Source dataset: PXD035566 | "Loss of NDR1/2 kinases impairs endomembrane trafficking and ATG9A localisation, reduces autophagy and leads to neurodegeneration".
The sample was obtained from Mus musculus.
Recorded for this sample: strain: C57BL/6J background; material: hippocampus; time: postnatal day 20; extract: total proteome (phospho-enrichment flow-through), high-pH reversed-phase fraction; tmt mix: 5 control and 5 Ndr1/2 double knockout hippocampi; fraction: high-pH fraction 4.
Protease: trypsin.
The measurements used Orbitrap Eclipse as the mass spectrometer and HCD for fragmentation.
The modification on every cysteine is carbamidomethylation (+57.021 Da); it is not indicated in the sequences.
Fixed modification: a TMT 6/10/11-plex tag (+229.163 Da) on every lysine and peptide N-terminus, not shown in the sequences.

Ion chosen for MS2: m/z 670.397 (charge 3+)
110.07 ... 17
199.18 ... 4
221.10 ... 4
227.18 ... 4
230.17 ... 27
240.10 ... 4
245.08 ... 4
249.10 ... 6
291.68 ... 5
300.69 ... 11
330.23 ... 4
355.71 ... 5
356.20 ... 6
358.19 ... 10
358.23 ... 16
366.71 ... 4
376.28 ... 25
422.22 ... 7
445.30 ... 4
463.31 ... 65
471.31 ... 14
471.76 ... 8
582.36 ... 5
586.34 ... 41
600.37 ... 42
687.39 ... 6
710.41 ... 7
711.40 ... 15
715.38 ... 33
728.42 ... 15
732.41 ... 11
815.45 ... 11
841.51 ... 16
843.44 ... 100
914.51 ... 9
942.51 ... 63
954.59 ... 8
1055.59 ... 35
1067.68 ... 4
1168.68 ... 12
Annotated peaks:
* 843.44 = b5
* 463.31 = y2
* 942.51 = b6
* 600.37 = y3
* 586.34 = b3
* 1055.59 = b7
* 715.38 = b4
* 230.17 = intact tag
* 376.28 = y1
* 110.07 = H immonium
* 358.23 = b1
* 841.51 = y5
* 711.40 = y4-NH3
* 728.42 = y4
* 471.31 = b2
* 1168.68 = b8
* 815.45 = a5
* 300.69 = y3(2+)
* 914.51 = a6
* 954.59 = y6
* 710.41 = y4-H2O
* 356.20 = y4-NH3(2+)
* 687.39 = a4
* 582.36 = y3-H2O
* 291.68 = y3-H2O(2+)
* 355.71 = y4-H2O(2+)
* 199.18 = internal LL-CO
* 245.08 = internal DE
* 330.23 = a1
* 227.18 = internal LL
* 445.30 = y2-H2O
* 1067.68 = y7
Candidates, best first:
* QLDEQVLLLQHSK	confident
Chemical formula: C84[13C]8H155N21[15N]2O26 | Calculated mass: 2008.1723 Da | Protein: PALM2-AKAP2 fusion protein (Pakap, O54931) | Residues: 30-42 | Observed mass: 2008.169 Da